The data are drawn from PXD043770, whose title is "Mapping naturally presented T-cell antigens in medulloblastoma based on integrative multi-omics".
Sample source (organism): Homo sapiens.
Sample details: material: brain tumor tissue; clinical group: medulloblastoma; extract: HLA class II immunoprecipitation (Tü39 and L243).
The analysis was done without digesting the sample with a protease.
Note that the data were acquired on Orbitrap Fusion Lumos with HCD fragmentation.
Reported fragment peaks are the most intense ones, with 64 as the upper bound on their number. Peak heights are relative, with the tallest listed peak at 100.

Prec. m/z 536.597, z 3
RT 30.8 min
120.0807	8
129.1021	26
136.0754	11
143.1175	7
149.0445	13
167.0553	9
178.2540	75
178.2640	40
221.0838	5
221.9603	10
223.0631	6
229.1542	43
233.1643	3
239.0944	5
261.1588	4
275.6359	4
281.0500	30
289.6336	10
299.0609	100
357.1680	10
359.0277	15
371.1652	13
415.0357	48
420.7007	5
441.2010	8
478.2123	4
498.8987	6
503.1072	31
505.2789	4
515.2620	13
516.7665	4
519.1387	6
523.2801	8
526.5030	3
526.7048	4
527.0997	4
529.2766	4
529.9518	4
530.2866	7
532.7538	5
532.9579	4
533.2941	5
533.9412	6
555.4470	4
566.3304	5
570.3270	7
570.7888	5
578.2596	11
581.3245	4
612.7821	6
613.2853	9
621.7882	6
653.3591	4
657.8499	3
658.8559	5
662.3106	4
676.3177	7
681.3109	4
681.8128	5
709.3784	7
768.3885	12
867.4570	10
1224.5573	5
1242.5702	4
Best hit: M[Oxidation]RHHYVDSISHPL
How sure: 99%
PTMs: oxidation on M1
Elemental formula: C70H106N22O20S
Explained intensity: 25%
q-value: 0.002
Order not fixed by the main ion series: M1-H3, I9-S10, P12-L13
Marked peaks: 229.1542 -> y2 | 566.3304 -> y5 | 653.3591 -> y6 | 768.3885 -> y7 | 867.4570 -> y8 | 441.2010 -> b3 | 578.2596 -> b4 | 289.6336 -> b4^2 | 371.1652 -> b5^2 | 420.7007 -> b6^2 | 478.2123 -> b7^2 | 1242.5702 -> b10 | 621.7882 -> b10^2 | 1224.5573 -> b10-H2O | 612.7821 -> b10-H2O^2 | 681.3109 -> b11-H2O^2 | 515.2620 -> prec-CH4SO^3 | 136.0754 -> imm(Y) | 613.2853 -> b10-H2O^2+i | 681.8128 -> b11-H2O^2+i